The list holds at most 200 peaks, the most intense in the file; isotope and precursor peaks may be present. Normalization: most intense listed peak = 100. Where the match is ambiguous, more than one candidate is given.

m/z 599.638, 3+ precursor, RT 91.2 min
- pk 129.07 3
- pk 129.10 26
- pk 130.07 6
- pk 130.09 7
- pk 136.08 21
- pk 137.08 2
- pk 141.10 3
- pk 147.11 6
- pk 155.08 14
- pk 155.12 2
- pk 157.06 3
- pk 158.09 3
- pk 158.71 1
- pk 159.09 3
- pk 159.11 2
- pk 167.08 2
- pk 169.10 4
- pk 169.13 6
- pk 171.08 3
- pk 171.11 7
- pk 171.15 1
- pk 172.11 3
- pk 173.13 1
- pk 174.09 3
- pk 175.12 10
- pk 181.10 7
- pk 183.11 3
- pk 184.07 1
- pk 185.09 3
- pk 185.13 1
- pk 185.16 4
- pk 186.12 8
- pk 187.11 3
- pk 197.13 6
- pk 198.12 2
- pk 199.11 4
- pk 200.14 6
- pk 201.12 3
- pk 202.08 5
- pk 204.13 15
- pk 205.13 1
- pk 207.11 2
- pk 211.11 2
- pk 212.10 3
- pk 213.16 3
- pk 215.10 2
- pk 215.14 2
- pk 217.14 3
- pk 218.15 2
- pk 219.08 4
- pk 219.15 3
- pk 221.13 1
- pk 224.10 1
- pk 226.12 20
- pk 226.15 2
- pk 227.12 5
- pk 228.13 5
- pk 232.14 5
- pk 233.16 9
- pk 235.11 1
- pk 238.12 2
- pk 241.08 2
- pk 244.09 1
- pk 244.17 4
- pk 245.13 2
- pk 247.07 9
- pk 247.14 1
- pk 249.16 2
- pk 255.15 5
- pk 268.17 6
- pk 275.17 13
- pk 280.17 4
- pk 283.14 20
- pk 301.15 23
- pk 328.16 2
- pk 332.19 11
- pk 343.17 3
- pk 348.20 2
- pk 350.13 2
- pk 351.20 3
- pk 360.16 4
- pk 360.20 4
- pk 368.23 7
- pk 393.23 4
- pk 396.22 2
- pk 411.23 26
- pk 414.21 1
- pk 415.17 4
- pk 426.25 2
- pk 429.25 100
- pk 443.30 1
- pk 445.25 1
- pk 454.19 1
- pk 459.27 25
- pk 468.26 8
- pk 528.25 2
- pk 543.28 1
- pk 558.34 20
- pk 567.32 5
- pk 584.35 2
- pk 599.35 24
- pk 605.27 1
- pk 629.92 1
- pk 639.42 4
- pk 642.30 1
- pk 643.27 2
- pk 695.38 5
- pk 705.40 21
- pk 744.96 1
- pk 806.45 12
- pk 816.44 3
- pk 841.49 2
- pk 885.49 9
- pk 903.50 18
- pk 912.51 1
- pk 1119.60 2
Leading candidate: NSVDMIYAPTFVVQGR - high, 99%
Elemental formula: C80H125N21O24S; Explained intensity: 29%; Bonds covered: 10 of 15; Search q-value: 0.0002; Source protein: Carboxylesterase (est, A0A0B6AZ84); Species: Priestia megaterium; Measured neutral mass: 1795.892 Da; Stretches of unproven order: N1-S2, D4-A8
Peaks accounted for: y1 175.12 | y2 232.14 | y3 360.20 | y4 459.27 | y5 558.34 | y6 705.40 | y7 806.45 | y8 903.50 | b2 202.08 | b3 301.15 | y1-NH3 158.09 | y3-NH3 343.17 | y8-H2O 885.49 | y10-H2O 1119.60 | b2-H2O 184.07 | b3-H2O 283.14 | a2 174.09 | int(DMI) 360.16 | int(IYAP) 445.25 | imm Y 136.08 | imm Y 13C 137.08

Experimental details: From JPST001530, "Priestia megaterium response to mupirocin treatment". The sample is from Priestia megaterium NBRC 15308 = ATCC 14581. Proteomic analysis of Priestia megaterium cells on a Q Exactive mass spectrometer. Recorded for this sample: strain: NBRC 15308 (ATCC 14581). Cleavage enzyme: trypsin. Instrument | Q Exactive.